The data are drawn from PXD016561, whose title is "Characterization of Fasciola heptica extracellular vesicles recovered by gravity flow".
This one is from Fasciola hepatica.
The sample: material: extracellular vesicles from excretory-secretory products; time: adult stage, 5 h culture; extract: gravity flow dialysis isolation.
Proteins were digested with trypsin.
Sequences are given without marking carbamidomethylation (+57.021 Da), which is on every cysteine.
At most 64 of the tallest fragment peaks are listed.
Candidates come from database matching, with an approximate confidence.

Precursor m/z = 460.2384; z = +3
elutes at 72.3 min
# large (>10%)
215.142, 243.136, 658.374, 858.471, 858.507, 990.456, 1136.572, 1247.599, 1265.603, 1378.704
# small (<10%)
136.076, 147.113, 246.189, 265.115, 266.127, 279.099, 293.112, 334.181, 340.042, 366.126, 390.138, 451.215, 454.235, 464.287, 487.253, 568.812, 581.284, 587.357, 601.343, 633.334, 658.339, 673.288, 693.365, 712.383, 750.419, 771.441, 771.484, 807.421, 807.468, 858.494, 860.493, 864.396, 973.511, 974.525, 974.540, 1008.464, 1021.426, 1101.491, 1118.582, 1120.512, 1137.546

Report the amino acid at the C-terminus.
Lysine, i.e. K.

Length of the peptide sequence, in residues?
12 amino acid residues.

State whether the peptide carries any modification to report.
None to report.

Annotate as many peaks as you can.
136.08 = imm. Y; 147.11 = y1; 215.14 = a2; 243.14 = b2; 266.13 = internal GHA; 279.10 = internal YD; 293.11 = internal EY; 454.24 = precursor-18^3; 464.29 = y4; 487.25 = y9^2; 601.34 = y5; 658.37 = y6; 771.44 = y7; 858.49 = y8; 973.51 = y9; 1118.58 = y10-18; 1136.57 = y10; 1247.60 = y11-18; 1265.60 = y11; 1378.70 = precursor

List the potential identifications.
1. LEYDSLGHAFVK (prob. 0.99)

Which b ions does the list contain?
b2.